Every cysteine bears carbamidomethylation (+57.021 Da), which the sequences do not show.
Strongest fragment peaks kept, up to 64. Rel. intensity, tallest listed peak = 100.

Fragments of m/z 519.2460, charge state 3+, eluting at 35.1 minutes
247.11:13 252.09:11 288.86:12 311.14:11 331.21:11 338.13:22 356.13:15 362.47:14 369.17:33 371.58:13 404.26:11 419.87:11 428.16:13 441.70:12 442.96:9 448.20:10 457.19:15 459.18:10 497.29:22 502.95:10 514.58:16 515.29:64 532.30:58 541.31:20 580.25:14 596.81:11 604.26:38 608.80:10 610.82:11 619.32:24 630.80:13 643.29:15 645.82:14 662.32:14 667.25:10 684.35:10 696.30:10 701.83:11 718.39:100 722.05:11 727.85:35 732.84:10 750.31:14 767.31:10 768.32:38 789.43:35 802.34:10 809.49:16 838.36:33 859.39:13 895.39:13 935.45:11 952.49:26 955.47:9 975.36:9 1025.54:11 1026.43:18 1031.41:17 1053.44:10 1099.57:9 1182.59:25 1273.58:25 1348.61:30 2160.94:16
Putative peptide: TSMHFYAWQSGLK
Assignment confidence: very strong, 99%
Mods: none; Chemical formula: C72H102N18O19S; Bonds covered: 7 of 12
Interpreted peaks:
* 404.26 = y4
* 532.30 = y5
* 718.39 = y6
* 789.43 = y7
* 952.49 = y8
* 1099.57 = y9
* 727.85 = y12++
* 457.19 = b4
* 604.26 = b5
* 767.31 = b6
* 838.36 = b7
* 515.29 = y5-NH3
* 935.45 = y8-NH3
* 696.30 = b12-H2O++
* 448.20 = int HFY

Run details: Taxon: Flavobacterium johnsoniae. Peptides were generated by digestion with trypsin. Note that the instrument was timsTOF Pro.